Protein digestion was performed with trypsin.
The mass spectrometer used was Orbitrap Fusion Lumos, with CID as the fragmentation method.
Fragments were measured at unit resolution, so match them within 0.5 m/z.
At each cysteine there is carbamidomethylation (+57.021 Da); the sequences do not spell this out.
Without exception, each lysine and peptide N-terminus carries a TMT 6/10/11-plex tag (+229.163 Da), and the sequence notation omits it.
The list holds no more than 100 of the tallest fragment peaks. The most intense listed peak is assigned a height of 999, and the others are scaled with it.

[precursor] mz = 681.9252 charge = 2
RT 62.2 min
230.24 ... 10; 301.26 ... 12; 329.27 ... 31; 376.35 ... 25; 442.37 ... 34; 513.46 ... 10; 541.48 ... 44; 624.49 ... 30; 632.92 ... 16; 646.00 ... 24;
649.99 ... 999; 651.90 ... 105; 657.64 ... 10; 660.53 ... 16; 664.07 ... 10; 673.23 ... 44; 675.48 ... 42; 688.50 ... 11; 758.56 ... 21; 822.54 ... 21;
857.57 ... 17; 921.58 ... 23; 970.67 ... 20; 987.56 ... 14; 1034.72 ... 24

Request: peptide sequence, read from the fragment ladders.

Precursor at m/z 681.9252 and 2+, hence neutral mass 1361.836 Da.

y ladder, read from the C-terminal end, beginning with water plus a proton (19.018):
y1 376.35: +357.33 = K(+229.16)
y? 675.48: +299.13 = a mass that would fit L/I + W
y? 822.54: +147.06 = maybe F, or M(+15.99)
y? 921.58: +99.04 = V
y? 1034.72: +113.14 = L/I
What is left from the last y ion to MH+: 328.12 = V with the terminal +229.16

Start at 1.007 (a proton) and follow the b series from the N-terminus:
b1 329.27: +328.26 = V with the terminal +229.16
b2 442.37: +113.10 = L/I
b3 541.48: +99.11 = V
b4 688.50: +147.02 = maybe F, or M(+15.99)
b? 987.56: +299.06 = a mass that would fit L/I + W
Last b ion to whole peptide (MH+, less water): 357.27 = K(+229.16)

Sequence with mass gaps: VLV[gap 147.02][gap 299.06]K. Mass does not tell L from I, so L stands for either.

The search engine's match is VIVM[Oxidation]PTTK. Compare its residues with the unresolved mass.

147.02: M[Oxidation], 147.035 by calculation
299.06: PTT, 299.148 by calculation
Its calculated mass is 1361.836 Da, and the precursor gives 1361.836.

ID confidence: confident, 99%
Ion assignments:
376.35 y1
675.48 y4
822.54 y5
921.58 y6
1034.72 y7
329.27 b1
442.37 b2
541.48 b3
688.50 b4
987.56 b7
970.67 b7-NH3
301.26 a1
513.46 a3